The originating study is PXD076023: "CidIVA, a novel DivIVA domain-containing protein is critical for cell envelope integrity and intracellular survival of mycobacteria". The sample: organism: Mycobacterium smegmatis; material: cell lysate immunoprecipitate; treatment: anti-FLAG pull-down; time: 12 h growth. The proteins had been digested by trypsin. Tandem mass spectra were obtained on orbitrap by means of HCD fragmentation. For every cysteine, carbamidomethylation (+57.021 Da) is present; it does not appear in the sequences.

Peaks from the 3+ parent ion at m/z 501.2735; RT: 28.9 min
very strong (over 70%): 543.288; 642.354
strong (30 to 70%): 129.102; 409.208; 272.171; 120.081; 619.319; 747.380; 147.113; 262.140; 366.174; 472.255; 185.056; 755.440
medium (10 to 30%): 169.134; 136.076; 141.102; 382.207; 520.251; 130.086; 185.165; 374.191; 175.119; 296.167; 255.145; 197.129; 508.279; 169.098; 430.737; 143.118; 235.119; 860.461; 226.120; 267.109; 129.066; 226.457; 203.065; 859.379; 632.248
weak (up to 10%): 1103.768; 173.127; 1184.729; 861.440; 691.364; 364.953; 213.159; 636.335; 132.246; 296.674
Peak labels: 175.119 -> y1 +R, 272.171 -> y2 +P, 472.255 -> y4 +AE, 543.288 -> y5 +A, 642.354 -> y6 +V, 755.440 -> y7 +I, 267.109 -> b2 +EH, 366.174 -> b3 +V, 520.251 -> b5 +PG, 619.319 -> b6 +V, 747.380 -> b7 +Q, 374.191 -> b7(2+), 860.461 -> b8 +I, 430.737 -> b8(2+), 255.145 -> y2-17, 169.134 -> int VP-28, 185.165 -> int IV-28, 197.129 -> int VP, 213.159 -> int IV, 382.207 -> int PGVQ
Candidates, best first:
1. EHVPGVQIVAAEPR (confident, 98%)
Mods: none
Molecular formula: C66H108N20O20
Precursor mass error: -4.1 ppm
Share of listed intensity explained: 54%
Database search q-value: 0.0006
Observed mass: 1500.799 Da